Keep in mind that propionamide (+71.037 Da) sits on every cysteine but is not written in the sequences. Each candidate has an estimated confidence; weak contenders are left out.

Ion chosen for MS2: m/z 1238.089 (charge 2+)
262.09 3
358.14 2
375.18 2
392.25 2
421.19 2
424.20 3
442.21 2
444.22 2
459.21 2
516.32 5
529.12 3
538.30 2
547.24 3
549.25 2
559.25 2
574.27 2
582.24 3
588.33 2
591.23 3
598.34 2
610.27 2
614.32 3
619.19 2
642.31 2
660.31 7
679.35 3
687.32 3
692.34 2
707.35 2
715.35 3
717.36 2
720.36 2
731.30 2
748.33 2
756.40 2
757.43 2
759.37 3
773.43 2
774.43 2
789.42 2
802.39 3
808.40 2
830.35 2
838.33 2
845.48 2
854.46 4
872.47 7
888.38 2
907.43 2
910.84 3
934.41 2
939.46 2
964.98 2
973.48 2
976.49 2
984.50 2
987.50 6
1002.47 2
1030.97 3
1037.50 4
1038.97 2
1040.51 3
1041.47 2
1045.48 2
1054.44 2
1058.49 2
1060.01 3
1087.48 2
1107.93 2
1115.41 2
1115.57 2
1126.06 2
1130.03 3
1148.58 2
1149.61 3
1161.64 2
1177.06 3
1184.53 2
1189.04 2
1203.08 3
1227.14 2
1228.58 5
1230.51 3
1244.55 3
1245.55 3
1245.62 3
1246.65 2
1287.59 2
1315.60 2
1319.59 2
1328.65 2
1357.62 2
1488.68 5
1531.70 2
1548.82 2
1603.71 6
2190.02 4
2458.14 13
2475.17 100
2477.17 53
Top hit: VWCSIIVDPFPSEESPDNIEK
How sure: fairly high
Modified residues: only the fixed ones | Calculated monoisotopic mass: 2474.1675 Da | Explained intensity: 38% | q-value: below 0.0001 | Precursor neutral mass: 2474.163 Da
Fragment matches: 715.35: y6; 802.39: y7; 1244.55: y11; 1488.68: y13; 1603.71: y14; 964.98: y17²⁺; 2190.02: y19; 547.24: b4; 660.31: b5; 872.47: b7; 987.50: b8; 1328.65: b11; 687.32: y12-H2O²⁺; 642.31: b5-H2O; 854.46: b7-H2O; 2475.17: parent

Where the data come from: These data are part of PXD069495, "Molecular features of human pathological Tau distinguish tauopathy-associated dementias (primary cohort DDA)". The sample material stems from Homo sapiens. Cortex homogenised, sarkosyl-insoluble fraction isolated by ultracentrifugation, FASP trypsin digestion with acrylamide alkylation, C18 desalting; nanoElute C18 90 min gradient on timsTOF Pro in DDA-PASEF mode. Recorded for this sample: material: cerebral cortex; clinical group: chronic traumatic encephalopathy; extract: sarkosyl-insoluble fraction. Protease for the digest: trypsin. Instrument = timsTOF Pro.